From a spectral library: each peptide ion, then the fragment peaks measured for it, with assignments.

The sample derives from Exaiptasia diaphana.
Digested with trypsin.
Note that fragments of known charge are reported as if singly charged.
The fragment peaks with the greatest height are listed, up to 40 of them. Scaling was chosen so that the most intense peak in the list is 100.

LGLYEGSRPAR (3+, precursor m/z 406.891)
120.081	6	?
129.103	18	?
130.087	3	?
136.076	64	imm(Y)
140.144	7	?
143.118	22	a2
147.113	4	?
150.833	3	?
151.667	3	?
171.113	3	b2
174.532	3	?
175.119	25	y1
178.086	3	?
210.905	3	?
223.930	11	?
232.935	21	?
241.940	4	?
249.161	3	?
265.118	6	int(YE-28)
293.113	5	int(YE)
343.210	7	y3
350.864	3	?
358.864	5	?
383.680	3	?
386.708	3	y7^2
387.125	4	?
389.851	12	?
425.834	4	?
439.131	4	?
502.359	3	?
626.338	24	y6-17
643.366	25	y6
755.380	7	y7-17
903.469	3	?
918.450	5	y8-17
935.471	30	y8
1048.556	23	y9
1084.399	3	?
1105.576	100	y10
1227.095	3	?
ID confidence: confident, 99%

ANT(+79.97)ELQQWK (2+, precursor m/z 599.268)
112.051	10	?
120.081	12	?
129.102	8	y1-18
130.086	8	y1-17
136.062	5	?
141.066	3	?
144.066	5	?
146.940	3	?
147.113	14	y1
152.057	10	?
159.092	3	imm(W)
169.061	5	b2-17
186.087	15	b2
189.087	9	?
217.082	4	?
252.098	3	?
269.124	10	b3-98
333.192	15	y2
367.101	4	b3
398.167	4	b4-98
432.756	3	?
441.270	4	?
444.224	4	y3-17
457.740	9	y7-98^2
461.249	8	y3
501.288	4	?
514.802	4	?
571.296	3	y4-18
572.285	10	y4-17
589.310	11	y4
659.321	3	?
687.258	3	?
702.393	33	y5
831.437	17	y6
881.538	4	?
914.471	41	y7-98
1028.518	19	y8-98
1082.531	23	?
1099.551	15	?
1198.705	100	?
ID confidence: confident, 99%